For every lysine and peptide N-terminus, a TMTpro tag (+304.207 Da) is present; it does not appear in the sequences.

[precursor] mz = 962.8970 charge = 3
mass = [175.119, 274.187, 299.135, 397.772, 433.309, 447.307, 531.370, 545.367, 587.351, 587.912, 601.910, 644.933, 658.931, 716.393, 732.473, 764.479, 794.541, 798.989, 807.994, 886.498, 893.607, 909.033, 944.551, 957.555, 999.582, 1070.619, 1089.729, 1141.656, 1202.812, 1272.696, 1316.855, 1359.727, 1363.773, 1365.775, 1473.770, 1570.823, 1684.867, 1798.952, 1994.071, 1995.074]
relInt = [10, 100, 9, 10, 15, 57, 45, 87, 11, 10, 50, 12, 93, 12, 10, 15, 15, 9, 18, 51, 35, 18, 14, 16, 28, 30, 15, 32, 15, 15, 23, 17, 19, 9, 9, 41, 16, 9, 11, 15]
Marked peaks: y1+ 175.119 | y2+ 274.187 | internal-PNS 299.135 | b2++ 397.772 | b3++ 447.307 | b5++ 545.367 | y5+ 587.351 | b6++ 601.910 | b7++ 658.931 | y6+ 716.393 | b9++ 764.479 | b2+ 794.541 | b10-H2O++ 798.989 | b10++ 807.994 | y8+ 886.498 | b3+ 893.607 | b12++ 909.033 | b13++ 944.551 | y9+ 999.582 | y10+ 1070.619 | b5+ 1089.729 | y11+ 1141.656 | b6+ 1202.812 | y12+ 1272.696 | b7+ 1316.855 | y13+ 1359.727 | y14+ 1473.770 | y15+ 1570.823 | y16+ 1684.867 | y19+ 1994.071 | y19+ isotope 1995.074
Assignment: GKVPVINPNSMAALGIEVVDVR - near certain
PTMs: only the fixed ones | Formula: C116[13C]14H222N30[15N]4O36S | Explained intensity: 86% | Bond coverage: 16 of 21 | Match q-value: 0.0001 | Observed mass: 2885.669 Da | Order not shown by the fragments: G1-K2, P4-V5, G15-I16, V18-D20

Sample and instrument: Peptides were generated by digestion with trypsin. Spectra from Orbitrap Fusion Lumos.